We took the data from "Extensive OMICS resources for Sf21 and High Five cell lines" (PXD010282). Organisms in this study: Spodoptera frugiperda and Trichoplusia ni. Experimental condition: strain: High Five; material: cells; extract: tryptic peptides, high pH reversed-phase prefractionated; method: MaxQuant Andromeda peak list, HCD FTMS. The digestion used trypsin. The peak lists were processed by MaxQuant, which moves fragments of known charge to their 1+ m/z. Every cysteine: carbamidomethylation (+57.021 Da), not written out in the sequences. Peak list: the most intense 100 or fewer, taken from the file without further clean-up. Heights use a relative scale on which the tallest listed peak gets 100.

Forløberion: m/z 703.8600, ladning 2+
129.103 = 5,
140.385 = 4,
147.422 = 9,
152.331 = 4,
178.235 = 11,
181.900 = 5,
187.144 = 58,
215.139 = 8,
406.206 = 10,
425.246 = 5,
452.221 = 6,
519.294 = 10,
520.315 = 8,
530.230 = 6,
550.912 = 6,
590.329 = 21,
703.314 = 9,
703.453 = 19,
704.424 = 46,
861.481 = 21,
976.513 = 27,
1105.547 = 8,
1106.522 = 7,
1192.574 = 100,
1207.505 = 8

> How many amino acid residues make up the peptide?
Length: 14 residues.

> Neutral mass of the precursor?
1405.705 Da, the result of (m/z minus 1.00728) times 2.

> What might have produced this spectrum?
TLSEDGTIALSGSR
Certainty: 99%

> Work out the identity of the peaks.
406.206 is y4, 519.294 is y5, 590.329 is y6, 861.481 is y9, 976.513 is y10, 1105.547 is y11, 1192.574 is y12, 215.139 is b2, 187.144 is a2

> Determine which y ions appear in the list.
y4, y5, y6, y9, y10, y11 and y12.

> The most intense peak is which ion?
m/z 1192.574: y12, the last 12 residues (SEDGTIALSGSR), charge 1+.

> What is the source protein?
Prolyl endopeptidase (LOC118272280, A0A9R0EM49, Spodoptera frugiperda), residues 178 to 191 (shared; other genes: 2).

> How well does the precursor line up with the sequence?
That is an error of +0.4 ppm, since the calculated m/z is 703.8597.